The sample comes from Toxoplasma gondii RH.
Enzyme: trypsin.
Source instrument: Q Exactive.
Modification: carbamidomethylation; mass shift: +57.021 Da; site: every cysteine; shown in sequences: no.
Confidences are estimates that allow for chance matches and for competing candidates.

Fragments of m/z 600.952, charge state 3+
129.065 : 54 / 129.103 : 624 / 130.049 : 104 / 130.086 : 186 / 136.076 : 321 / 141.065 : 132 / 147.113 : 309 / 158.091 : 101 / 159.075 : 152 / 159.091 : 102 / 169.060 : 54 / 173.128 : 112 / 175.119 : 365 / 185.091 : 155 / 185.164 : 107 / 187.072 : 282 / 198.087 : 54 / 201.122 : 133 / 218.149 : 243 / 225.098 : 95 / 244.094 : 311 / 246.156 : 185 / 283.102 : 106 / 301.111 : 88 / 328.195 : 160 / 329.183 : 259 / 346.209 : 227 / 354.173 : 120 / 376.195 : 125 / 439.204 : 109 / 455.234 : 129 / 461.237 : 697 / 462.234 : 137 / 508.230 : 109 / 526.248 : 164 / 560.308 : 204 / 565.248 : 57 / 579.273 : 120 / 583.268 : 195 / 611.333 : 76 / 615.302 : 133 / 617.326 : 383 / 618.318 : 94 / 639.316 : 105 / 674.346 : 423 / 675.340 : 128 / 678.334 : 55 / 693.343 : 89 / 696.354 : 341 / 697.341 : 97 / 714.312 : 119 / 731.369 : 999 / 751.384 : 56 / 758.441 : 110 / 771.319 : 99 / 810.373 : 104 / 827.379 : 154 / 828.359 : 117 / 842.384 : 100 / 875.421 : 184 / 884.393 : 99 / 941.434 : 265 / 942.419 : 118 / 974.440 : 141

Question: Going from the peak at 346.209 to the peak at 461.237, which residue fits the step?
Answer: With a residue mass of 115.027, aspartate (D) matches the gap of 115.028.

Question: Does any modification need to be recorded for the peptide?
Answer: No.

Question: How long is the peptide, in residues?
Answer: A total of 19 residues.

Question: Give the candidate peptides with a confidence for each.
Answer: LGMHSLGMGGEGGGVDQAK (0.99)

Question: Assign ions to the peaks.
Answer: 129.10 -> y(1)-H2O; 130.09 -> y(1)-NH3; 147.11 -> y(1); 159.08 -> internal GE-CO; 169.06 -> internal GE-H2O; 187.07 -> internal GE; 201.12 -> y(2)-NH3; 218.15 -> y(2); 225.10 -> internal HS; 244.09 -> internal DQ; 329.18 -> y(3)-NH3; 346.21 -> y(3); 439.20 -> b(4); 461.24 -> y(4); 508.23 -> b(5)-H2O; 526.25 -> b(5); 560.31 -> y(5); 611.33 -> a(6); 617.33 -> y(6); 639.32 -> b(6); 674.35 -> y(7); 678.33 -> b(7)-H2O; 696.35 -> b(7); 731.37 -> y(8); 827.38 -> b(8); 842.38 -> y(9)-H2O; 941.43 -> b(10); 974.44 -> y(11)